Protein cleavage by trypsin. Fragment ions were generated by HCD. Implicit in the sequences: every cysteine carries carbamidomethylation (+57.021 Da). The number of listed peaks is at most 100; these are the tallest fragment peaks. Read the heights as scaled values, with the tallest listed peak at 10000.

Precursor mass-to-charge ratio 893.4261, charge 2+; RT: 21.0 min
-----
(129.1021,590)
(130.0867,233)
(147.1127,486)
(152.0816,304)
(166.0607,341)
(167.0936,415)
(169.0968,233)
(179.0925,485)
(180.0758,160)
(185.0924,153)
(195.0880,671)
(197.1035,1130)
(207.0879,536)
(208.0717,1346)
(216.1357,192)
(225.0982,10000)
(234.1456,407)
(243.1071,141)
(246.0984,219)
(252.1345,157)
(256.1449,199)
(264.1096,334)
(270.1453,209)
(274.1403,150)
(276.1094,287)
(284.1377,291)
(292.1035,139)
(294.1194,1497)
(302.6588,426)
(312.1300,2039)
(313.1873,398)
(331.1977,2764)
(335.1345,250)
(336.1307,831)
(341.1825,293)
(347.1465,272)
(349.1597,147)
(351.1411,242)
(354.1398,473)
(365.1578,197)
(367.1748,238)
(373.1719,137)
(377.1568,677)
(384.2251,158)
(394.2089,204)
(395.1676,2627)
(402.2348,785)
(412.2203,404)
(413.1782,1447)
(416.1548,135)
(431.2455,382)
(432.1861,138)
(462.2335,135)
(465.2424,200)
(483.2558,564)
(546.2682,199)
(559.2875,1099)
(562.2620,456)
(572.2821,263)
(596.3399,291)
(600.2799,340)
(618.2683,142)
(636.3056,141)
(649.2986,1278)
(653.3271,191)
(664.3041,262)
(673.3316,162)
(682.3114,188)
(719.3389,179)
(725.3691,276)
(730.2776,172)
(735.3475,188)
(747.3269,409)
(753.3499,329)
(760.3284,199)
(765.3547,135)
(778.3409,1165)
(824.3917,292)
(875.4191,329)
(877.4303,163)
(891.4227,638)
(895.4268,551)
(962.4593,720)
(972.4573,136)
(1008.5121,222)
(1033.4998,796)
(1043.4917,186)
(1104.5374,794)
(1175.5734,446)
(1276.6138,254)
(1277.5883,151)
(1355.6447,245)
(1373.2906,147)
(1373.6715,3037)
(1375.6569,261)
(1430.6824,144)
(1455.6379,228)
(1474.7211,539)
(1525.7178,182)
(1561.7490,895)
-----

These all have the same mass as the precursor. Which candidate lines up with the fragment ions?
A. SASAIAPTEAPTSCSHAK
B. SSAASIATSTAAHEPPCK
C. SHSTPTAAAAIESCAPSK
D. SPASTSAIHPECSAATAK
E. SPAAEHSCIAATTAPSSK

C, i.e. SHSTPTAAAAIESCAPSK. Matches (b and y ions) = 2 for A, 3 for B, 24 for C, 2 for D and 4 for E.

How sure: high
Assigned peaks: [(225.0982, "b2"), (1373.6715, "y14"), (331.1977, "y3"), (395.1676, "b4-18"), (312.1300, "b3"), (294.1194, "b3-18"), (413.1782, "b4"), (649.2986, "y6"), (778.3409, "y7"), (197.1035, "a2"), (1561.7490, "y16"), (1033.4998, "y10"), (1104.5374, "y11"), (402.2348, "y4"), (962.4593, "y9"), (891.4227, "y8"), (129.1021, "y1-18"), (483.2558, "int(PTAAAA)"), (895.4268, "b10"), (1474.7211, "y15"), (207.0879, "b2-18"), (147.1127, "y1"), (562.2620, "y5"), (1175.5734, "y12"), (234.1456, "y2"), (412.2203, "int(PTAAA)"), (313.1873, "y3-18"), (753.3499, "b8"), (341.1825, "int(PTAA)"), (824.3917, "b9"), (284.1377, "a3"), (664.3041, "b7-18"), (1276.6138, "y13"), (169.0968, "int(AP)"), (130.0867, "y1-17"), (1008.5121, "b11"), (270.1453, "int(PTA)"), (760.3284, "y7-18"), (216.1357, "y2-18"), (735.3475, "b8-18"), (682.3114, "b7"), (384.2251, "y4-18"), (252.1345, "int(PTA-18)"), (185.0924, "int(PS)")]